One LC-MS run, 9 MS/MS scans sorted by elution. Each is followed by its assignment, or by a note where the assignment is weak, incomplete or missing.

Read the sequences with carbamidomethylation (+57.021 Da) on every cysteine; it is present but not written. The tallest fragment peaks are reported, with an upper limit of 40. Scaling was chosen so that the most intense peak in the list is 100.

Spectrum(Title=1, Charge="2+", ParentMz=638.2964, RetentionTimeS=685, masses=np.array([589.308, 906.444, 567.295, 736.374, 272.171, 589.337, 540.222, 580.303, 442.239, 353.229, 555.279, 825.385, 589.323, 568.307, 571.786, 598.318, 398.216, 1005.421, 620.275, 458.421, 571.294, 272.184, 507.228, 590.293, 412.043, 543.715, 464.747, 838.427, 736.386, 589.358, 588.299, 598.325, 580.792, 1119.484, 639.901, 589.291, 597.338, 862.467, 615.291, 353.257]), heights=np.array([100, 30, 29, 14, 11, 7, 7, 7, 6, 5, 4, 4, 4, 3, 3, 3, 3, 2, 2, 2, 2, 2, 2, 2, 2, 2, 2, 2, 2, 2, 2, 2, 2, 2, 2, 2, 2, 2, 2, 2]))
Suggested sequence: PVRPGGGDTS[+79.9663]PR [weak]
Neutral mass: 1274.578 Da
Ions assigned:
m/z 272.171: y2 +PR
m/z 540.222: y4 +TS[+79.9663]
m/z 353.229: b3 +PVR
m/z 736.374: b8
m/z 442.239: y4-H3PO4
m/z 825.385: y9-H3PO4
m/z 906.444: b10-H3PO4
m/z 589.308: precursor-H3PO4^2

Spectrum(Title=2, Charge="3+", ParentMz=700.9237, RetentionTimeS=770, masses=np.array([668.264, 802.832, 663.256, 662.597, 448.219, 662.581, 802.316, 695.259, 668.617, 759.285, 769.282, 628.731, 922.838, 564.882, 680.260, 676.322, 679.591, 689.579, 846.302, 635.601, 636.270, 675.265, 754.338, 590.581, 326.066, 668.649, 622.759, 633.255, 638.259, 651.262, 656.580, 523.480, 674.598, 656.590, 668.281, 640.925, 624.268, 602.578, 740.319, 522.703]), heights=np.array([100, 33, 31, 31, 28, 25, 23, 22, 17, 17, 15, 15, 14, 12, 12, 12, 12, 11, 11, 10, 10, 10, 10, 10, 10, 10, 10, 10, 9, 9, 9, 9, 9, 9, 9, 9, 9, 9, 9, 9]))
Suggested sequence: DGSGT[+79.9663]PSRHS[+79.9663]LSGSS[+79.9663]PGM[+15.9949]K [very weak] or DGS[+79.9663]GTPSRHS[+79.9663]LSGSS[+79.9663]PGM[+15.9949]K [very weak] or DGSGT[+79.9663]PS[+79.9663]RHSLSGSS[+79.9663]PGM[+15.9949]K [very weak] or DGS[+79.9663]GTPS[+79.9663]RHSLSGSS[+79.9663]PGM[+15.9949]K [very weak]
These differ only in where the modification sits.
Neutral mass: 2099.749 Da
Ions assigned for the leading candidate:
m/z 448.219: y4
m/z 759.285: y7 +GSS[+79.9663]
m/z 846.302: y8 +S
m/z 802.316: y14^2
m/z 662.581: y18^3
m/z 638.259: y6-CH4SO
m/z 740.319: b8-H3PO4
m/z 522.703: b10-H3PO4^2
m/z 622.759: b12-H3PO4^2
m/z 651.262: b13-H3PO4^2
m/z 668.264: precursor-H3PO4^3
m/z 679.591: precursor-CH4SO^3
m/z 695.259: precursor-NH3^3

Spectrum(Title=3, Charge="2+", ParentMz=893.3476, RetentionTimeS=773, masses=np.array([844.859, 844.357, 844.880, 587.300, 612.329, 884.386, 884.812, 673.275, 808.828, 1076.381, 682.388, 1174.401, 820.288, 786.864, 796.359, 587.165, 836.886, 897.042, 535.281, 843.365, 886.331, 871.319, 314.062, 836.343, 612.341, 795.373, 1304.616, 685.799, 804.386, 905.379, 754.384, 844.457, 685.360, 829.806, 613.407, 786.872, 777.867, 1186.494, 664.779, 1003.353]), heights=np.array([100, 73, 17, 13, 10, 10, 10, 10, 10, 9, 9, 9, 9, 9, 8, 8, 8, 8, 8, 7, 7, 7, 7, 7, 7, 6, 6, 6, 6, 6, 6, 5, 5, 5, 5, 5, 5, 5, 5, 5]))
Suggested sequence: VSSS[+79.9663]RSVS[+79.9663]GS[+79.9663]PEPAAK [very weak] or VS[+79.9663]SSRSVS[+79.9663]GS[+79.9663]PEPAAK [very weak] or VSS[+79.9663]SRSVS[+79.9663]GS[+79.9663]PEPAAK [very weak] or VSSSRS[+79.9663]VS[+79.9663]GS[+79.9663]PEPAAK [very weak]
These differ only in where the modification sits.
Neutral mass: 1784.681 Da
Ions assigned for the leading candidate:
m/z 612.329: y6
m/z 836.343: y8 +GS[+79.9663]
m/z 1003.353: y9 +S[+79.9663]
m/z 673.275: y12^2 +RSV
m/z 820.288: b15^2
m/z 905.379: y9-H3PO4
m/z 685.360: b7-H3PO4
m/z 1076.381: b10-H3PO4
m/z 844.357: precursor-H3PO4^2
m/z 844.859: precursor-H3PO4^2 iso1

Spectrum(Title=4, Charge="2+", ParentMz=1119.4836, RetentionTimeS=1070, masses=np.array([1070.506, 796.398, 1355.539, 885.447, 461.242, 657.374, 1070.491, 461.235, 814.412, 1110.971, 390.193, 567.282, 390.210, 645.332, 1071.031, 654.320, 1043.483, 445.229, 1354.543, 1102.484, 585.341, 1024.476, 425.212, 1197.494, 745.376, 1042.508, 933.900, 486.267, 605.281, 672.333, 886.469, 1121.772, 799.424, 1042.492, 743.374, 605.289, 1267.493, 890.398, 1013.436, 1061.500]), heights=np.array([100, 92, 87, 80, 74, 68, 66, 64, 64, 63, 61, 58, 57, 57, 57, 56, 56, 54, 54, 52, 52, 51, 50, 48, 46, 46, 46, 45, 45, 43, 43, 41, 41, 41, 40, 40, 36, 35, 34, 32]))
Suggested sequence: AAAASAAAASAASGS[+79.9663]PGPGEGSAGGEK [moderate] or AAAASAAAASAAS[+79.9663]GSPGPGEGSAGGEK [very weak]
These differ only in where the modification sits.
Protein: Transcription intermediary factor 1-beta (TRIM28, Q13263); Neutral mass: 2236.953 Da
Ions assigned for the leading candidate:
m/z 390.193: y4
m/z 461.235: y5 +A
m/z 605.289: y7 +GS
m/z 1042.492: y12
m/z 933.900: y22^2
m/z 743.374: b10
m/z 814.412: b11 +A
m/z 885.447: b12 +A
m/z 1024.476: y12-H2O
m/z 425.212: b6-H2O
m/z 567.282: b8-H2O
m/z 796.398: b11-H2O
m/z 1070.506: precursor-H3PO4^2
m/z 1110.971: precursor-NH3^2

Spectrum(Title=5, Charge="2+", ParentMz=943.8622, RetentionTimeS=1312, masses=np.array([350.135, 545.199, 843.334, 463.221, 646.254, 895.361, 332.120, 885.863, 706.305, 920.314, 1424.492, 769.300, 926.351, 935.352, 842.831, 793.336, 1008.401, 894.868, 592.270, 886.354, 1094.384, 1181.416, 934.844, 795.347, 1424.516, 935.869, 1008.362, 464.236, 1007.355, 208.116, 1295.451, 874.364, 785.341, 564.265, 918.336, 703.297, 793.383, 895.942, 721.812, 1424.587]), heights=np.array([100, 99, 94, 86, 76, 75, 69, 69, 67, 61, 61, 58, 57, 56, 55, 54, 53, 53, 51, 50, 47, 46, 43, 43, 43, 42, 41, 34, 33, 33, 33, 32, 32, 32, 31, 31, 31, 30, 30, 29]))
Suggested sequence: DSFIENSSSNCTSGSS[+79.9663]K [weak] or DSFIENSSSNCTSGS[+79.9663]SK [very weak] or DSFIENSSSNCTS[+79.9663]GSSK [very weak]
These differ only in where the modification sits.
Protein: Ataxin-2 (ATXN2, Q99700); Neutral mass: 1885.710 Da
Ions assigned for the leading candidate:
m/z 545.199: y5
m/z 646.254: y6 +T
m/z 920.314: y8 +NC
m/z 1007.355: y9 +S
m/z 1094.384: y10 +S
m/z 1181.416: y11 +S
m/z 1295.451: y12 +N
m/z 1424.492: y13 +E
m/z 769.300: y14^2 +I
m/z 842.831: y15^2 +F
m/z 886.354: y16^2 +S
m/z 350.135: b3 +DSF
m/z 463.221: b4 +I
m/z 592.270: b5 +E
m/z 706.305: b6 +N
m/z 793.336: b7 +S
m/z 332.120: b3-H2O
m/z 564.265: a5
m/z 894.868: precursor-H3PO4^2
m/z 934.844: precursor-H2O^2
m/z 935.352: precursor-NH3^2
m/z 843.334: y15^2 iso1
m/z 1008.362: y9 iso1

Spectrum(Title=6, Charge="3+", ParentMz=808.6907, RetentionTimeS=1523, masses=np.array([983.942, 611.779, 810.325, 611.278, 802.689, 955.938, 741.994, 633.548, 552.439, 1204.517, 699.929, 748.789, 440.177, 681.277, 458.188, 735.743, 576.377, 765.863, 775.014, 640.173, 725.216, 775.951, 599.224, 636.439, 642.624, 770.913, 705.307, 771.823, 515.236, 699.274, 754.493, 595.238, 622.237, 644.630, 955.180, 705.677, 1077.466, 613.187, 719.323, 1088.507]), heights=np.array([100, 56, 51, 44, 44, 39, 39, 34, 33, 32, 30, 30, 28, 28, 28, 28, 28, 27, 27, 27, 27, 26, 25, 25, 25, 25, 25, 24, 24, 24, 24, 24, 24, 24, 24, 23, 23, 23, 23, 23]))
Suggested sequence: EAAGEGPALYEDPPDQKTS[+79.9663]PSGK [weak] or EAAGEGPALYEDPPDQKTSPS[+79.9663]GK [very weak]
These differ only in where the modification sits.
Neutral mass: 2423.050 Da
Ions assigned for the leading candidate:
m/z 611.278: y11^2
m/z 983.942: y18^2
m/z 741.994: y21^3 +AGE
m/z 458.188: b5
m/z 1088.507: b11
m/z 1204.517: y11-NH3
m/z 765.863: y14-H3PO4^2
m/z 440.177: b5-H2O
m/z 802.689: precursor-H2O^3
m/z 611.779: y11^2 iso1

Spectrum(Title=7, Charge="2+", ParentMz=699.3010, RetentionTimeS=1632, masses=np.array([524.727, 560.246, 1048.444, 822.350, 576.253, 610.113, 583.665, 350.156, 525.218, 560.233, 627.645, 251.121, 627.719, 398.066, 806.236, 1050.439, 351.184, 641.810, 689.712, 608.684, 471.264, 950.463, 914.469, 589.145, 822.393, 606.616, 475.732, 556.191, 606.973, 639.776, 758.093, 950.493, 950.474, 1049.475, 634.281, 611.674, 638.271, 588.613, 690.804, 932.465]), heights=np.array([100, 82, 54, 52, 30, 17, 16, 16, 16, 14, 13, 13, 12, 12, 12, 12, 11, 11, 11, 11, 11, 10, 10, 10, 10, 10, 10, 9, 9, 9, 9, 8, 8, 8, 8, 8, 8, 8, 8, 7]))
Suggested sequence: MFAPEPSS[+79.9663]PGAAR [moderate]
Neutral mass: 1396.587 Da
Ions assigned:
m/z 471.264: y5
m/z 638.271: y6 +S[+79.9663]
m/z 822.350: y8 +PS
m/z 1048.444: y10 +PE
m/z 524.727: y10^2
m/z 560.246: y11^2 +A
m/z 350.156: b3 +MFA
m/z 576.253: b5 +PE
m/z 950.474: y10-H3PO4
m/z 475.732: y10-H3PO4^2
m/z 251.121: a2

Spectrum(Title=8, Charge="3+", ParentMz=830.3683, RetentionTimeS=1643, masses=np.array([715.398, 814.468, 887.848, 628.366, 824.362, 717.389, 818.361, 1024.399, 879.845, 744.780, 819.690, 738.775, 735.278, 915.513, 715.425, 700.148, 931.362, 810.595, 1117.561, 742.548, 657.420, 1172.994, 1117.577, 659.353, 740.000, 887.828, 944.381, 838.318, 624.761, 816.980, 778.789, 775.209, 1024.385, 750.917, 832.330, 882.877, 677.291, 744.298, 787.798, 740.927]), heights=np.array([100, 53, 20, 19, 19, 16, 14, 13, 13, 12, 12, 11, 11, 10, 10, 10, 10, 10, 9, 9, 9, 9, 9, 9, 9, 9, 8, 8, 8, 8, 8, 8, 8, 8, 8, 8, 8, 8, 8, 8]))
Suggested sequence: EEETKTSN[+0.9840]GDLS[+79.9663]DSTVSADPVVK [strong]
Protein: WASH complex subunit 4 (WASHC4, Q2M389); Neutral mass: 2488.083 Da
Ions assigned:
m/z 628.366: y6
m/z 715.398: y7 +S
m/z 814.468: y8 +V
m/z 915.513: y9 +T
m/z 1117.577: y11 +DS
m/z 787.798: b14^2
m/z 838.318: b15^2 +T
m/z 887.848: b16^2 +V
m/z 931.362: b17^2 +S
m/z 1024.399: b19^2 +AD
m/z 735.278: b13-H2O^2
m/z 778.789: b14-H2O^2
m/z 824.362: precursor-H2O^3

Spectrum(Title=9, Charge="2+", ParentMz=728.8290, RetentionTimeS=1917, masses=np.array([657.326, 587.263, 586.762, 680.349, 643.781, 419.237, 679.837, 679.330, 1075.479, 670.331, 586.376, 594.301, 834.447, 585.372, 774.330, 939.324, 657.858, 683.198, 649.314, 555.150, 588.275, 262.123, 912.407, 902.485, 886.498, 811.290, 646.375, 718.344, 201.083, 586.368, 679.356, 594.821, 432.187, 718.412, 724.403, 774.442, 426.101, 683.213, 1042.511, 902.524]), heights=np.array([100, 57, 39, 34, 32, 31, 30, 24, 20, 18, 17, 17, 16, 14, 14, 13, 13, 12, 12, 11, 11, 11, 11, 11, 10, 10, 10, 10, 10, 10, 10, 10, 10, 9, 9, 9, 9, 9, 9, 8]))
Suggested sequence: TS[+79.9663]PQELSEELSR at M+1 [weak]
Neutral mass: 1455.643 Da (M+1 peak)
Ions assigned:
m/z 594.301: y10^2
m/z 679.330: precursor-H3PO4^2
m/z 679.837: precursor-H3PO4^2 iso1

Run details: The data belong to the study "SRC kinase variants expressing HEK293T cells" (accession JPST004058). organism=Homo sapiens. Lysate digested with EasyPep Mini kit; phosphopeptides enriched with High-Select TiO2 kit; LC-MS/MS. Sample details: strain: HEK293T; material: cell lysate; extract: TiO2 phosphopeptide enrichment. Protein cleavage by trypsin.